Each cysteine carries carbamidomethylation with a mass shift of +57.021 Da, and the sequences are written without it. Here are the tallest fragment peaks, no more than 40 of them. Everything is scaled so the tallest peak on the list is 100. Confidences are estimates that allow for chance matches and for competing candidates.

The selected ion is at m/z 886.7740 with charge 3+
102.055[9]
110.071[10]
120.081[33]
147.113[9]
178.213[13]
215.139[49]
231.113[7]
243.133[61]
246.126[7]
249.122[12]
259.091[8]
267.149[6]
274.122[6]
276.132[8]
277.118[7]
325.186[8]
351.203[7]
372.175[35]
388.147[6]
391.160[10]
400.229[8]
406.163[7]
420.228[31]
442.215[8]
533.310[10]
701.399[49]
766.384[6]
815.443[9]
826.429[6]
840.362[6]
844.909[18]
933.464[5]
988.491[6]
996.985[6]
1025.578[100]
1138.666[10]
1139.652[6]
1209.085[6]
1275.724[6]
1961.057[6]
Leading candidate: LEEFFQDVNTCHLPLNPALCIK
Confidence: 99%
Modifications: only the fixed ones
Molecular formula: C119H184N30O35S2
Theoretical neutral mass: 2657.2982 Da
Residues the ladder does not order: L1-E2, F4-C11, P14-L15, P17-A18, C20-I21
What each peak is: Imm-E 102.055 | Imm-H 110.071 | Imm-F 120.081 | y1 147.113 | a2 215.139 | b2 243.133 | int. LC-CO 246.126 | int. EF-CO 249.122 | int. EE 259.091 | int. LC 274.122 | int. FQ 276.132 | int. EF 277.118 | int. PLN 325.186 | y6^2 351.203 | b3 372.175 | int. FQD 391.160 | y3 420.228 | y4 533.310 | y6 701.399 | y7 815.443 | y17-NH3^2 988.491 | y9 1025.578 | y10 1138.666 | y11 1275.724

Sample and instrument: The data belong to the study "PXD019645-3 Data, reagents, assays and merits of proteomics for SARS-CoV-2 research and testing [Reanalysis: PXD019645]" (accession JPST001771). Sample conditions: material: cells. Proteins were digested with trypsin. The mass spectrometer used for acquisition was Orbitrap Fusion Lumos.